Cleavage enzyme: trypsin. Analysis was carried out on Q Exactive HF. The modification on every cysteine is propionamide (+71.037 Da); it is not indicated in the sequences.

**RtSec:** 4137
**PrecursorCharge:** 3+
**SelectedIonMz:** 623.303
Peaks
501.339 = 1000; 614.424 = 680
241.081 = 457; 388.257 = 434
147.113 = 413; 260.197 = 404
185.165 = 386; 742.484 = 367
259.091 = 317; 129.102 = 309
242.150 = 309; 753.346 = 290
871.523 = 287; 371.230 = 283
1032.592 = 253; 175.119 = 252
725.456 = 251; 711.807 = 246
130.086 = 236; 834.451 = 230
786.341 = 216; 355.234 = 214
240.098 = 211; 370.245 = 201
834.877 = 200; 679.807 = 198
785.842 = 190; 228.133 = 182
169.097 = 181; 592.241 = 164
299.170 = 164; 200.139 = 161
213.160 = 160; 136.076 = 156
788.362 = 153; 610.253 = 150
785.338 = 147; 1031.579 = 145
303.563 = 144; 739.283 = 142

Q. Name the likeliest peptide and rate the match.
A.
1) VDM(+15.99)TFEEEEQLLQLK 99%

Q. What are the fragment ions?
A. {"501.339": "y4", "614.424": "y5", "241.081": "internal EE-H2O", "388.257": "y3", "147.113": "y1", "260.197": "y2", "742.484": "y6", "259.091": "internal EE", "129.102": "y1-H2O", "242.150": "internal QL", "871.523": "y7", "371.230": "y3-NH3", "725.456": "y6-NH3", "130.086": "y1-NH3", "355.234": "internal QLL", "370.245": "y3-H2O", "592.241": "b5-H2O", "610.253": "b5"}

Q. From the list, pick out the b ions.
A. b5.

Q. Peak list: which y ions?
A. y1, y2, y3, y4, y5, y6 and y7.

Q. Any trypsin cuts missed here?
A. None present.

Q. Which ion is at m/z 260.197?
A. m/z 260.197 represents y2, namely the last 2 residues (LK), charge 1+.